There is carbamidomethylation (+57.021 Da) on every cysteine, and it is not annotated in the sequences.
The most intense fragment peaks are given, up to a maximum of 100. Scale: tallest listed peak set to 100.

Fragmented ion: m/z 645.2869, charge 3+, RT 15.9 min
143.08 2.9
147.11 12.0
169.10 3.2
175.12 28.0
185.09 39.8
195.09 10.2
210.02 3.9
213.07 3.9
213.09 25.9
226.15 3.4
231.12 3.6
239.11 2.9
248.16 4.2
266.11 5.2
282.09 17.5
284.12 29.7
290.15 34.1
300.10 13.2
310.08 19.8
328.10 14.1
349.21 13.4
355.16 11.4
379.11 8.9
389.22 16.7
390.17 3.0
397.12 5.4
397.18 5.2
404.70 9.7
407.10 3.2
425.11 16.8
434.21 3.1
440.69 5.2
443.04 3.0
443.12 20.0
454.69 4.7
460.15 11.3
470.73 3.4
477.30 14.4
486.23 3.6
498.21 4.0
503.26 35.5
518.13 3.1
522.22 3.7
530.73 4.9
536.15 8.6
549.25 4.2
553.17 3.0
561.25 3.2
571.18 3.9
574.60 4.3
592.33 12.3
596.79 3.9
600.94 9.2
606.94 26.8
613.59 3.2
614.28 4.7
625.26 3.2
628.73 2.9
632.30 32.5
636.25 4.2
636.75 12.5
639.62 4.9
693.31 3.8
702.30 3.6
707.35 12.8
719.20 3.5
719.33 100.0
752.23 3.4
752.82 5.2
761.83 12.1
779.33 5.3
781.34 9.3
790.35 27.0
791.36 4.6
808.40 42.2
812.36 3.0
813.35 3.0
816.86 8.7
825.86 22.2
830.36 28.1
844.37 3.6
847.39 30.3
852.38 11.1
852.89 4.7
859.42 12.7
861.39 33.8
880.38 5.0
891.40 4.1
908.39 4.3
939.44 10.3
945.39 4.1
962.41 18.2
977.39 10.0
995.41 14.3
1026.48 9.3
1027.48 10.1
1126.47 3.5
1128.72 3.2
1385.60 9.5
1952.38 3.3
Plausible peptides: {"DPAAGHTEESMTDDKTTK": 0.99}
Chemical formula: C77H124N22O34S
Error: +0.9 ppm
Matched intensity: 46%
Bonds covered: 16 of 17
Protein: Proliferation marker protein Ki-67 (MKI67, P46013)
Species: Homo sapiens
Neutral mass: 1932.839 Da
Order not fixed by the main ion series: T7-E8
Peaks accounted for:
* 147.11 = y1
* 248.16 = y2
* 349.21 = y3
* 477.30 = y4
* 592.33 = y5
* 707.35 = y6
* 808.40 = y7
* 404.70 = y7^2
* 939.44 = y8
* 1026.48 = y9
* 1385.60 = y12
* 693.31 = y12^2
* 761.83 = y13^2
* 790.35 = y14^2
* 825.86 = y15^2
* 861.39 = y16^2
* 574.60 = y16^3
* 606.94 = y17^3
* 213.09 = b2
* 284.12 = b3
* 355.16 = b4
* 549.25 = b6
* 779.33 = b8
* 390.17 = b8^2
* 908.39 = b9
* 454.69 = b9^2
* 995.41 = b10
* 498.21 = b10^2
* 791.36 = y7-17
* 752.82 = y13-18^2
* 781.34 = y14-18^2
* 816.86 = y15-18^2
* 852.38 = y16-18^2
* 266.11 = b3-18
* 977.39 = b10-18
* 185.09 = a2
* 880.38 = a9
* 639.62 = precursor-17^3
* 143.08 = internal AA
* 169.10 = internal PA
* 195.09 = internal GH
* 239.11 = internal HT
* 434.21 = internal PAAGH
* 1027.48 = y9 M+1

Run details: Source organism: Homo sapiens. Recorded for this sample: strain: LoVo. Protease: trypsin. The data were collected using HCD fragmentation.